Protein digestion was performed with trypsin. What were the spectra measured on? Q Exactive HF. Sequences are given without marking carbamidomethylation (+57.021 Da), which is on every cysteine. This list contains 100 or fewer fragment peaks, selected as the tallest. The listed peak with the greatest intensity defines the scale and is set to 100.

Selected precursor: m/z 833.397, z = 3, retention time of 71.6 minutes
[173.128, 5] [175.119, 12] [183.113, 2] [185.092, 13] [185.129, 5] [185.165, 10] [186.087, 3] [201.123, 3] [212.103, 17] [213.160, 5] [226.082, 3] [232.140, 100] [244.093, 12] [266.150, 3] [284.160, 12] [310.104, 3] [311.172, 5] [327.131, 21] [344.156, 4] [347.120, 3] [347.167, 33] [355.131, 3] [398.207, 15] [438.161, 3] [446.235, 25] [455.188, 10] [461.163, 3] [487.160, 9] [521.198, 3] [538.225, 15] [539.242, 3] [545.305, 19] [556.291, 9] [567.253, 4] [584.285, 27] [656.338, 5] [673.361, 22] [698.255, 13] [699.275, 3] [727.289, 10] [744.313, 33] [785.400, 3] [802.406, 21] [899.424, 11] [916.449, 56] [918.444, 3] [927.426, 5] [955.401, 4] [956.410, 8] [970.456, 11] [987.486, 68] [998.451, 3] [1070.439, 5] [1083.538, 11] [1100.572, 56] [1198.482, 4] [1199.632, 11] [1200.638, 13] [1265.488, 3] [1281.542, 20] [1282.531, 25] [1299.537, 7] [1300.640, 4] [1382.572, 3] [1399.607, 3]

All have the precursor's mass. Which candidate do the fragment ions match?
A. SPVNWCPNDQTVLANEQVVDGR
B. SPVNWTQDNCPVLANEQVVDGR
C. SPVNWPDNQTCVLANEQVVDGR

Option: A; peptide: SPVNWCPNDQTVLANEQVVDGR. Per candidate, the matched b and y ions number 20 for A, 16 for B and 16 for C.

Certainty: 99%
Annotation: 173.128 is internal TV-CO, 175.119 is y1, 183.113 is internal TV-H2O, 185.092 is b2, 185.129 is internal LA, 185.165 is internal VL-CO, 186.087 is internal AN, 201.123 is internal TV, 212.103 is internal PN, 213.160 is internal VL, 232.140 is y2, 244.093 is internal DQ, 266.150 is b3-H2O, 284.160 is b3, 311.172 is internal PVN, 327.131 is internal PND, 347.167 is y3, 398.207 is b4, 446.235 is y4, 455.188 is internal PNDQ, 461.163 is internal NWC, 487.160 is internal CPND, 545.305 is y5, 556.291 is a5, 567.253 is b5-NH3, 584.285 is b5, 656.338 is y6-NH3, 673.361 is y6, 727.289 is b6-NH3, 744.313 is b6, 802.406 is y7, 899.424 is y8-NH3, 916.449 is y8, 955.401 is b8, 970.456 is y9-NH3, 987.486 is y9, 1070.439 is b9, 1083.538 is y10-NH3, 1100.572 is y10, 1198.482 is b10, 1199.632 is y11, 1200.638 is y11 13C, 1281.542 is b11-H2O, 1282.531 is b11-NH3, 1299.537 is b11